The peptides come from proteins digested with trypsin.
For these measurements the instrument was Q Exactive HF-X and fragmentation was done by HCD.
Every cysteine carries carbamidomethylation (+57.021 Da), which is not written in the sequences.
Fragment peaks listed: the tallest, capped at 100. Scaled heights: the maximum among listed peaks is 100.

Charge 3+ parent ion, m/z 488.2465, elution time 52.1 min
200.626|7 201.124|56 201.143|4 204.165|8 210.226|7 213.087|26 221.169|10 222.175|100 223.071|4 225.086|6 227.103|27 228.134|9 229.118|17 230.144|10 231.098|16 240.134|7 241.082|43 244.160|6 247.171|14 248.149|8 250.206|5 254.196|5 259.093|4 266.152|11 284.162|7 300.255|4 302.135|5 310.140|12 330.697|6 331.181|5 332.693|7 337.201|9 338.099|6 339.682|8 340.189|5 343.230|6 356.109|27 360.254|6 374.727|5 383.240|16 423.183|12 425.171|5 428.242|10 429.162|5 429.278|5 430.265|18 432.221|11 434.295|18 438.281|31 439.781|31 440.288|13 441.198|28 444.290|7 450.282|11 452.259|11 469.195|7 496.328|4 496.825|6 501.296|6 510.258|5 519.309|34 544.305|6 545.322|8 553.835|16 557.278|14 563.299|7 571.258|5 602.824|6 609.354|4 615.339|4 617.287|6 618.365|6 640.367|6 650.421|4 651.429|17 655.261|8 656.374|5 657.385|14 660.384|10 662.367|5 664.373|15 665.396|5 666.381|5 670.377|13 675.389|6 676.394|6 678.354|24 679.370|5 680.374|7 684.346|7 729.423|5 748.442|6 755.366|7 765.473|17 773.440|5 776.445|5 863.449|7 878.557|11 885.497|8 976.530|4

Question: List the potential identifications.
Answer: EEDILNK[Label:2H(4)]S[Phospho]LDAK[Label:2H(4)] (secure)

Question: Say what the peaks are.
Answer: y2-18 = 204.165 | y2 = 222.175 | a2 = 231.098 | b2-18 = 241.082 | b2 = 259.093 | y3 = 337.201 | b3-18 = 356.109 | int LNK[Label:2H(4)] = 360.254 | y7-98^2+ = 383.240 | y7^2+ = 432.221 | y8-98^2+ = 439.781 | y4 = 450.282 | b4-18 = 469.195 | y9-98^2+ = 496.328 | y5-98 = 519.309 | y9^2+ = 545.322 | y10-98^2+ = 553.835 | y10^2+ = 602.824 | y5 = 617.287 | y11-98^2+ = 618.365 | y6-98 = 651.429 | y7-98 = 765.473 | y7 = 863.449 | y8-98 = 878.557 | y8 = 976.530

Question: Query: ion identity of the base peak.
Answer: m/z: 222.175 | Ion: y2 | Description: the last 2 residues (AK), charge 1+